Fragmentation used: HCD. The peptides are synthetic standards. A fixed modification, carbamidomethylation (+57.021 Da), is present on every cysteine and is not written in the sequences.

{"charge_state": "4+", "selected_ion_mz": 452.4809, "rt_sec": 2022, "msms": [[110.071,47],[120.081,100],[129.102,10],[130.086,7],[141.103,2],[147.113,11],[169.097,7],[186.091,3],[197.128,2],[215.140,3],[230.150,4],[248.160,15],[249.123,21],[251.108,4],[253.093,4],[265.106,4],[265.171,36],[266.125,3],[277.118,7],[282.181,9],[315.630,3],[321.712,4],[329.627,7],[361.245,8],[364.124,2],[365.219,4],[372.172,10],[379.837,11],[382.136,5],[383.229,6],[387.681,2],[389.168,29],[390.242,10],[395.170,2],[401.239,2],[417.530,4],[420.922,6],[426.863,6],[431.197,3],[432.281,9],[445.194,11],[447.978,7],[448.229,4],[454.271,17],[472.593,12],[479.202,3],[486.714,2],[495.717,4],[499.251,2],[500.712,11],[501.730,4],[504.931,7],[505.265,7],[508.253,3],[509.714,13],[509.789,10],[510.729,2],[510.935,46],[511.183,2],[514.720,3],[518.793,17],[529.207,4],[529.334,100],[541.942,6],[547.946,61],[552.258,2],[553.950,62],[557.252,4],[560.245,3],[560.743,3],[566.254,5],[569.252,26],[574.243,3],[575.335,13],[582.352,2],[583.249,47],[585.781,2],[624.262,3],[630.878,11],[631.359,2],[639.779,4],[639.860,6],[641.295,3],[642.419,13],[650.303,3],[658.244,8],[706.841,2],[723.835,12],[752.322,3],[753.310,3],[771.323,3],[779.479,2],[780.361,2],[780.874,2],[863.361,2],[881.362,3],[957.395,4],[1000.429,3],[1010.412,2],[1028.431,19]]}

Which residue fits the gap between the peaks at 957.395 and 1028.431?
Gap 71.036: alanine (A), residue mass 71.037.

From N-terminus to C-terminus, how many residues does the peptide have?
Number of residues: 16.

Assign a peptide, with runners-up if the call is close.
FEDHEIEGAHLPALTK - 99%

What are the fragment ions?
H immonium (110.071); F immonium (120.081); y(1)-H2O (129.102); y(1)-NH3 (130.086); internal-PA-CO (141.103); y(1) (147.113); internal-PA (169.097); internal-LT-H2O (197.128); internal-LT (215.140); y(2)-H2O (230.150); y(2) (248.160); a(2) (249.123); internal-DH (253.093); b(4)++ (265.106); y(5)++ (265.171); internal-GAH (266.125); b(2) (277.118); internal-LPA (282.181); y(6)++ (321.712); b(5)++ (329.627); y(3) (361.245); internal-EDH-H2O (364.124); internal-EDH (382.136); internal-PALT (383.229); b(10)+++ (389.168); y(7)++ (390.242); internal-EGAH (395.170); b(11)+++ (426.863); y(4) (432.281); precursor-H2O++++ (447.978); precursor-NH3++++ (448.229); y(9)++ (454.271); y(13)+++ (472.593); b(8)++ (479.202); y(10)-H2O++ (509.789); y(14)+++ (510.935); b(9)++ (514.720); y(10)++ (518.793); b(4) (529.207); y(5) (529.334); y(15)+++ (553.950); b(10)-H2O++ (574.243); y(11)++ (575.335); b(10)++ (583.249); y(12)++ (639.860); y(6) (642.419); b(5) (658.244); b(13)++ (723.835); y(7) (779.479); b(8) (957.395); b(9)-H2O (1010.412); b(9) (1028.431)

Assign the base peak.
For m/z 120.081, the assignment is F immonium: the immonium ion of phenylalanine.

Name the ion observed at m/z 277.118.
At m/z 277.118 the ion is b(2), which denotes the first 2 residues (FE), charge 1+.

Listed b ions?
b2, b4, b5, b8, b9, b10, b11 and b13.